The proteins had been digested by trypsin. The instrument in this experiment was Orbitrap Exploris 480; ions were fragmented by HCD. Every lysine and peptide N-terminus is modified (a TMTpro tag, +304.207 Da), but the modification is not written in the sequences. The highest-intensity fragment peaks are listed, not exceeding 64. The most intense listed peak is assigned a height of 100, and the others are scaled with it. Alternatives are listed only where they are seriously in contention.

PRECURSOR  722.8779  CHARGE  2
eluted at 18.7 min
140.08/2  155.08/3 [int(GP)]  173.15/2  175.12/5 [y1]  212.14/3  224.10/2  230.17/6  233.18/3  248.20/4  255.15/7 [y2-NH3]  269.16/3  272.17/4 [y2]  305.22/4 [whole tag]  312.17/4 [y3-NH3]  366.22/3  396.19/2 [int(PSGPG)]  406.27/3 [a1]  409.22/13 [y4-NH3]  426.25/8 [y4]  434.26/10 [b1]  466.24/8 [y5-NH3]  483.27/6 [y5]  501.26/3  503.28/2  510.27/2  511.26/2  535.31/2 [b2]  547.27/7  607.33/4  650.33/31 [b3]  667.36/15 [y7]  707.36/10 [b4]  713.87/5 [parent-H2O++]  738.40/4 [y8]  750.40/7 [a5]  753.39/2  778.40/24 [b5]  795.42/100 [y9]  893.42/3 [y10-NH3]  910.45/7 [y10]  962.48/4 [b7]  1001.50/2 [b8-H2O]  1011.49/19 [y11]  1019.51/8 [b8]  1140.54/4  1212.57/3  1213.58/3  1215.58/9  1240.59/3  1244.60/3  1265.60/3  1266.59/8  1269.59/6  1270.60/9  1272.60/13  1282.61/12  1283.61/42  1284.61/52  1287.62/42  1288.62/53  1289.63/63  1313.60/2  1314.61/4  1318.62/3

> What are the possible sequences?
ETDGAPSGPGPR - firm, 99%

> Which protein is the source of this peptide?
Centriole, cilia and spindle-associated protein (Ccsap, Q8QZT2), residues 123 to 134.

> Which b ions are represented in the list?
b1, b2, b3, b4, b5, b7 and b8.

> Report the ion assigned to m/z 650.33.
m/z 650.33 is assigned as b3, that is, the first 3 residues (ETD), charge 1+.

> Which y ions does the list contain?
y1, y2, y4, y5, y7, y8, y9, y10 and y11.